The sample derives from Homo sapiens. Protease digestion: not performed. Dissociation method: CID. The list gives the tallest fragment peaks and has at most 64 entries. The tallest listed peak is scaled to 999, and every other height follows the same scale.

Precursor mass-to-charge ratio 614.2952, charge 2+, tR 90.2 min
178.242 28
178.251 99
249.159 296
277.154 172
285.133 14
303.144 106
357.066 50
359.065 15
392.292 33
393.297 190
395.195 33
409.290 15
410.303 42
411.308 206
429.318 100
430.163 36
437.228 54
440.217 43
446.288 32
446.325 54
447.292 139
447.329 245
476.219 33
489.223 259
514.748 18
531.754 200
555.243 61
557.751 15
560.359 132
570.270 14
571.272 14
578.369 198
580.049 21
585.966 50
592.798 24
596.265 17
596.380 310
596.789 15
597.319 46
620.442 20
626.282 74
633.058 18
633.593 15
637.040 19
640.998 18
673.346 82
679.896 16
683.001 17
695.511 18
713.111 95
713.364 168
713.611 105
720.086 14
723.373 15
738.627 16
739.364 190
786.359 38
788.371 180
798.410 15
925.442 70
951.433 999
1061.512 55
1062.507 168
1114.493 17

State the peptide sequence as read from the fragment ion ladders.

Since the precursor at m/z 614.2952 has charge 2+, its neutral mass is 1226.576 Da.

y fragments, read from the C-terminus, starting with one water and one proton (19.018):
y2 303.144: +284.126 = a gap that may be F + H (this step gives no order)
y3 489.223: +186.079 = W
y5 673.346: +184.123 = a gap that may be A + L/I (this step gives no order)
y6 788.371: +115.025 = D
y7 951.433: +163.062 = Y
y8 1114.493: +163.060 = Y
Last y ion to whole peptide (MH+): 113.09 = L/I

Reading the b ions from the N-terminus, with a proton (1.007) as the start:
b2 277.154: +276.147 = a gap that may be L/I + Y (this step gives no order)
b3 440.217: +163.063 = Y
b4 555.243: +115.026 = D
b5 626.282: +71.039 = A
b6 739.364: +113.082 = L/I
b7 925.442: +186.078 = W
b8 1062.507: +137.065 = H
Remaining mass between the last b ion and MH+ - H2O: 147.07 = F

The peptide assignment is LYYDAIWHF, for which the calculated mass is 1226.576 Da. Caveat: nothing in these steps tells L from I.

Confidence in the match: 0.99
Assignments: 303.144 y2, 489.223 y3, 673.346 y5, 788.371 y6, 951.433 y7, 476.219 y7++, 1114.493 y8, 557.751 y8++, 277.154 b2, 440.217 b3, 555.243 b4, 626.282 b5, 739.364 b6, 925.442 b7, 1062.507 b8, 531.754 b8++, 285.133 y2-H2O, 249.159 a2, 437.228 int IWH